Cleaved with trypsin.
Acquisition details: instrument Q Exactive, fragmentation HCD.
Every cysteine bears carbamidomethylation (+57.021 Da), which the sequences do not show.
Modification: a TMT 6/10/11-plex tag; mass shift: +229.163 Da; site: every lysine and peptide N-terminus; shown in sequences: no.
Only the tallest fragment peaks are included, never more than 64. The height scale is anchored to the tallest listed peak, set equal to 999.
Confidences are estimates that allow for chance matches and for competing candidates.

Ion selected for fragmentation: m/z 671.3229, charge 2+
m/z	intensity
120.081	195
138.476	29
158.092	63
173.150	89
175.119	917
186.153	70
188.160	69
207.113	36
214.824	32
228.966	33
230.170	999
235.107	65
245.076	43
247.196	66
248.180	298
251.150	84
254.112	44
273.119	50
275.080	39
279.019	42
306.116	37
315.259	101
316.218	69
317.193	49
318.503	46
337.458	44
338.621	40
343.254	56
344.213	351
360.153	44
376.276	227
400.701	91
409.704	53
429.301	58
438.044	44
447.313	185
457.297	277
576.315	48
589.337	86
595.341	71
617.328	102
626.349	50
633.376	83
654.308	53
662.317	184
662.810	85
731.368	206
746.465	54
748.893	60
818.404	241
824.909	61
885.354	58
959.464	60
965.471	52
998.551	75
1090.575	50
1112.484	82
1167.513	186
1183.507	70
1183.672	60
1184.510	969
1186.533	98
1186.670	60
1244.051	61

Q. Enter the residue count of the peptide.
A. 9 residues long.

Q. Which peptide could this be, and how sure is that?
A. NLCNSFSDR (99%)

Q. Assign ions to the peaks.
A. 120.081 imm(F); 158.092 y1-17; 175.119 y1; 230.170 cleaved tag; 254.112 y4-17^2; 273.119 y2-17; 316.218 a1; 344.213 b1; 360.153 y3-17; 429.301 a2; 457.297 b2; 589.337 a3; 617.328 b3; 662.317 p-18^2; 662.810 p-17^2; 731.368 b4; 818.404 b5; 885.354 y7; 965.471 b6

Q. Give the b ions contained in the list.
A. b1, b2, b3, b4, b5 and b6.

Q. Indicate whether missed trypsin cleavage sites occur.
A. The peptide contains none.

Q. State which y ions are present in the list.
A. y1 and y7.

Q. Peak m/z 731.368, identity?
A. Peak at m/z 731.368, assigned b4: the first 4 residues (NLCN), charge 1+.